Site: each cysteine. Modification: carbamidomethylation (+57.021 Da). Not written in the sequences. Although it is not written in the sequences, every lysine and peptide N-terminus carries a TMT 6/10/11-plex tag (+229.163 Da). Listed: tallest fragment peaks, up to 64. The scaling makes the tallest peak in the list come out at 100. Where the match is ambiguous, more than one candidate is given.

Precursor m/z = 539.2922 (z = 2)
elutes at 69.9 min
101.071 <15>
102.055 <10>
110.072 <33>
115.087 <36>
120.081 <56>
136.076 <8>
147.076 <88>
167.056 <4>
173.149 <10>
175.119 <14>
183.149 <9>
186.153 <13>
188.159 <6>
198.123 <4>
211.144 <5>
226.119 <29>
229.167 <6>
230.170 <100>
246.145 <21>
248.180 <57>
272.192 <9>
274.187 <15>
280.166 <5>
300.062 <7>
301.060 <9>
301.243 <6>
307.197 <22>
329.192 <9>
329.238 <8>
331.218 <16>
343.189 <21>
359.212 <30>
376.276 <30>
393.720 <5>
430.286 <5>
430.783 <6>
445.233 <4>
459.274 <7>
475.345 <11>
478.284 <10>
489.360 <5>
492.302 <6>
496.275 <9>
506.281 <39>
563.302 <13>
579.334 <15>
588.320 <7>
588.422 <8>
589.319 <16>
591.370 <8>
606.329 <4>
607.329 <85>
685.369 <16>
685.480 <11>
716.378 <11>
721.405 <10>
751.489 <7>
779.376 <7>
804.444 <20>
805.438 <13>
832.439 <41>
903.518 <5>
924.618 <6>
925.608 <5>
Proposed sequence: EFTPQVQ
Certainty: 90%
Modified residues: only the fixed ones; Molecular formula: C46[13C]4H77N10[15N]O15; Error: -0.6 ppm; Cleavages seen: 5 of 6; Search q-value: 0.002; Observed mass: 1076.570 Da
Peaks accounted for:
  101.071 imm(Q)
  102.055 imm(E)
  120.081 imm(F)
  147.076 y1
  230.170 tag ion
  246.145 y2
  331.218 a1
  359.212 b1
  478.284 a2
  506.281 b2
  579.334 a3
  589.319 b3-H2O
  607.329 b3
  804.444 a5
  832.439 b5

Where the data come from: Biological source: Canis lupus familiaris. The sample: material: cerebrospinal fluid; multiplexed groups: intervertebral disc herniation and healthy control, with pooled internal standard. Digested with trypsin. The mass spectrometer used for acquisition was Q Exactive Plus.